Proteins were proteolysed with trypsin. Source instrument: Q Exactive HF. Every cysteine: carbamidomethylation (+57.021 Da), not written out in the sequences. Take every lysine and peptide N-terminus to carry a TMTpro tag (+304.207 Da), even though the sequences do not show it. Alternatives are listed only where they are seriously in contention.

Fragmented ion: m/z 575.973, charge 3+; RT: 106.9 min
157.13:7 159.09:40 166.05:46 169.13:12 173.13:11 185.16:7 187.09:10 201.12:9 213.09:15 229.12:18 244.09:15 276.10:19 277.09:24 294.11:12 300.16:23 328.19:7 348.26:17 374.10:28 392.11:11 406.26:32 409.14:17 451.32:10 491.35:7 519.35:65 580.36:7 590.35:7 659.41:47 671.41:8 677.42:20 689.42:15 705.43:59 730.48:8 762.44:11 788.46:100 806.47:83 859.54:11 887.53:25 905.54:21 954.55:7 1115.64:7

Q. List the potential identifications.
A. TLWTVLDAIDQM(ox) (very high, 99%)

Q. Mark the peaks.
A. 159.09 is imm. W | 166.05 is y1 | 173.13 is int(TV-CO) | 201.12 is int(TV) | 229.12 is int(LD) | 244.09 is int(DQ) | 276.10 is y2-H2O | 277.09 is y2-NH3 | 294.11 is y2 | 300.16 is int(LDA) | 328.19 is int(VLD) | 392.11 is y3-NH3 | 406.26 is b1 | 409.14 is y3 | 491.35 is a2 | 519.35 is b2 | 705.43 is b3 | 788.46 is b4-H2O | 806.47 is b4 | 887.53 is b5-H2O | 905.54 is b5 | 1115.64 is b7-H2O

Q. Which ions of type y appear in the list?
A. y1, y2 and y3.

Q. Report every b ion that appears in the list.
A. b1, b2, b3, b4 and b5.

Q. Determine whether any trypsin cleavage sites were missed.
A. None were missed.

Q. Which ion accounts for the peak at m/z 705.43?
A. What appears at m/z 705.43 is b3, namely the first 3 residues (TLW), charge 1+.